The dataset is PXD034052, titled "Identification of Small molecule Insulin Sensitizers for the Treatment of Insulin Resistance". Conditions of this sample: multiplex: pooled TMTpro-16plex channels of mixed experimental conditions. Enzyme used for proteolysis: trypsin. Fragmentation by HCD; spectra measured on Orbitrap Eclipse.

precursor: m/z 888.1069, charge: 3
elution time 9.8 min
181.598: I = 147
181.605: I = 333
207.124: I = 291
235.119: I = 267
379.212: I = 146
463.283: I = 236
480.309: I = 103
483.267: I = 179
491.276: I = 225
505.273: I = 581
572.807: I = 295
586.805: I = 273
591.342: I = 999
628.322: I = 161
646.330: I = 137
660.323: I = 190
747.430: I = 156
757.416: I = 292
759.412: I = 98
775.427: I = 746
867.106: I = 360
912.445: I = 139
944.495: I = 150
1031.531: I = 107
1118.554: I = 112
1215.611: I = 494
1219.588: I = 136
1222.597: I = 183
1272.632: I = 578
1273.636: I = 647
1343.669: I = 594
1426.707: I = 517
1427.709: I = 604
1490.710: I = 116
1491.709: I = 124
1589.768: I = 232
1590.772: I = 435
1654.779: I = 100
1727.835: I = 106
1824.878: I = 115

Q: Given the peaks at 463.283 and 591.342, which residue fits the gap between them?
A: Gap 128.059: glutamine (Q), residue mass 128.059.

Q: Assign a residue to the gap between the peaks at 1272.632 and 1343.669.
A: They sit 71.037 apart, and that matches alanine (A) (residue mass 71.037).

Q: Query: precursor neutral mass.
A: Applying (m/z − 1.00728) × 3 yields 2661.299 Da.

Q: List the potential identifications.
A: (+304.21)-SAQPSPHYM(+15.99)AGPSSGQIYGPGPR (very high)

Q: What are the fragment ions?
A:
483.27  y5
646.33  y6
759.41  y7
944.50  y9
1031.53  y10
1118.55  y11
1215.61  y12
1272.63  y13
1343.67  y14
1490.71  y15
463.28  b2
591.34  b3
775.43  b5
505.27  b7^2
586.81  b8^2
660.32  b9^2
1426.71  y15-CH4SO
1589.77  y16-CH4SO
757.42  b5-H2O
747.43  a5
207.12  internal-PH-CO
235.12  internal-PH
1273.64  y13 13C
1427.71  y15-CH4SO 13C
1491.71  y15 13C
1590.77  y16-CH4SO 13C

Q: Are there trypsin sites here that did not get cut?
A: No.

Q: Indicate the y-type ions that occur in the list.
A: y5, y6, y7, y9, y10, y11, y12, y13, y14 and y15.

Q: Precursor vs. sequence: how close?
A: Calculated m/z: 888.1050; error: +2.2 ppm.

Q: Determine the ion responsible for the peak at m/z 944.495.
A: The peak at m/z 944.495 is assigned to y9, which represents the last 9 residues (GQIYGPGPR), charge 1+.